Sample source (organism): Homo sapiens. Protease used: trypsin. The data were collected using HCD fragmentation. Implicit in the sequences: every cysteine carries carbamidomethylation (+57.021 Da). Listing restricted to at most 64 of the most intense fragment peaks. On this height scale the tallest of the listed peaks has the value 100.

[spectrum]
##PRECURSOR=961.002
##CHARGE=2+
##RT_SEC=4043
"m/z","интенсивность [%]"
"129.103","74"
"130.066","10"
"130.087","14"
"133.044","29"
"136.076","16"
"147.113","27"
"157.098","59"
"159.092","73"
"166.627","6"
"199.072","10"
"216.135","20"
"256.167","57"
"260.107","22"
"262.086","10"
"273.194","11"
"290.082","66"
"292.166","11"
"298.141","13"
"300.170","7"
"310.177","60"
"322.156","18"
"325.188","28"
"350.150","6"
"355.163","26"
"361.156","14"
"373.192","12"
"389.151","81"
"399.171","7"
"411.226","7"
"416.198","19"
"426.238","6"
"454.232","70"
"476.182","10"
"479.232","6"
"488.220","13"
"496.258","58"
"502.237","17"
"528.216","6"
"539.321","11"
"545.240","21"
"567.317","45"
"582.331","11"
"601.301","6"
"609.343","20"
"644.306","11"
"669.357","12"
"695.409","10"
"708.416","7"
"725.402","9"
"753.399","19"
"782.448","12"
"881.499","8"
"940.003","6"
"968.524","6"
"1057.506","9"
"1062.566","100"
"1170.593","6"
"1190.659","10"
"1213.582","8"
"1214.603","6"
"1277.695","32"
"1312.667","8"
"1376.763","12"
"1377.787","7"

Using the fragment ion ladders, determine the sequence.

Precursor neutral mass is 1919.989 Da (m/z 961.002, charge state 2+).

Beginning at water plus a proton (19.018), read the y ions from the C-terminus:
y1 147.113: +128.095 = K
y2 310.177: +163.064 = Y
y3 496.258: +186.081 = W
y4 609.343: +113.085 = L/I
y5 708.416: +99.073 = V
y? 1062.566: +354.150 = a gap, not read here
y? 1190.659: +128.093 = K
y? 1277.695: +87.036 = S
y? 1376.763: +99.068 = V
Final y -> MH+: 544.23 = a gap, not read here

The b series is read from the N-terminus and starts from a proton (1.007):
b? 157.098: +156.091 = a gap consistent with R, or G + V
b? 256.167: +99.069 = V
b? 416.198: +160.031 = C(+57.02)
b? 545.240: +129.042 = E
b? 644.306: +99.066 = V
b? 1213.582: +569.276 = a gap, not read here
b? 1312.667: +99.085 = V

Putting the steps together: <gap 156.091>VCEVSK<gap 354.150>VLWYK. This is not a full sequence. L is written for L/I.

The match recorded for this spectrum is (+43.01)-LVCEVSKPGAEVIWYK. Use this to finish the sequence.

156.091: (+43.01)-L, 156.090 by calculation
354.150: PGAE, 354.154 by calculation
Whole peptide: calculated 1919.982 Da, measured 1919.989.

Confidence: 0.99
Assignments: 129.103: a1, 130.087: y1-NH3, 133.044: imm C(cam), 136.076: imm Y, 147.113: y1, 157.098: b1, 159.092: imm W, 216.135: internal SK, 256.167: b2, 260.107: internal VC, 262.086: internal CE-CO, 290.082: internal CE, 292.166: y2-H2O, 300.170: internal IW, 310.177: y2, 322.156: internal WY-CO, 350.150: internal WY, 355.163: internal PGAE, 389.151: internal VCE, 416.198: b3, 454.232: internal PGAEV, 476.182: internal CEVS, 479.232: y3-NH3, 488.220: internal VCEV, 496.258: y3, 545.240: b4, 567.317: internal PGAEVI, 609.343: y4, 644.306: b5, 708.416: y5, 1062.566: y9, 1190.659: y10, 1213.582: b11, 1277.695: y11, 1312.667: b12, 1376.763: y12